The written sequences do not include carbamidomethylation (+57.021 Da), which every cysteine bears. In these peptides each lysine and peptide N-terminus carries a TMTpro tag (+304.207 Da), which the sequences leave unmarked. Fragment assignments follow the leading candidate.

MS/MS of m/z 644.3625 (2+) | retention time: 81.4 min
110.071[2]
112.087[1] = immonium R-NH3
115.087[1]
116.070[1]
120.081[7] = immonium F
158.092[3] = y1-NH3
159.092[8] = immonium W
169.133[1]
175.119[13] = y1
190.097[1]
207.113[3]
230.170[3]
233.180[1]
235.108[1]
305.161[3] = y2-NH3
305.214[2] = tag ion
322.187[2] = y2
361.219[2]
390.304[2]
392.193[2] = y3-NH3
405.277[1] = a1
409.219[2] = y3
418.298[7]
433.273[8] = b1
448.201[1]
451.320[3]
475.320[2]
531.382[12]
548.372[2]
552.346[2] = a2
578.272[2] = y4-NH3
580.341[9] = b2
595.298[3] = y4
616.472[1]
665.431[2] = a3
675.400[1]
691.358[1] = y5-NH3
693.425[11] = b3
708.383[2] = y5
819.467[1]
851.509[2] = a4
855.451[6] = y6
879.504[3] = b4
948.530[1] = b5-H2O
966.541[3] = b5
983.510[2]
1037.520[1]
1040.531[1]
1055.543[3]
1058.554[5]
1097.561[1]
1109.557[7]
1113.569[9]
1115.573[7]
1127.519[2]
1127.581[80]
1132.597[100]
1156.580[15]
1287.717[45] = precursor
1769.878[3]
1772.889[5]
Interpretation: QFLWSFR 99%
Molecular formula: C57[13C]7H91N13[15N]2O13
Precursor error: +0.6 ppm
Share of listed intensity explained: 33%
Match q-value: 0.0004
Observed mass: 1286.710 Da

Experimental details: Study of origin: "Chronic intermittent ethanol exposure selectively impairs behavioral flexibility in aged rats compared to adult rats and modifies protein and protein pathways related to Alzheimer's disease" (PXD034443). The sample comes from Rattus norvegicus. Sample details: material: hippocampus; time: young adult (8 weeks old at start); tmt mix: ethanol gavage and water gavage rats; fraction: 23. Proteins were subjected to digestion with trypsin. Analysis was carried out on Q Exactive HF.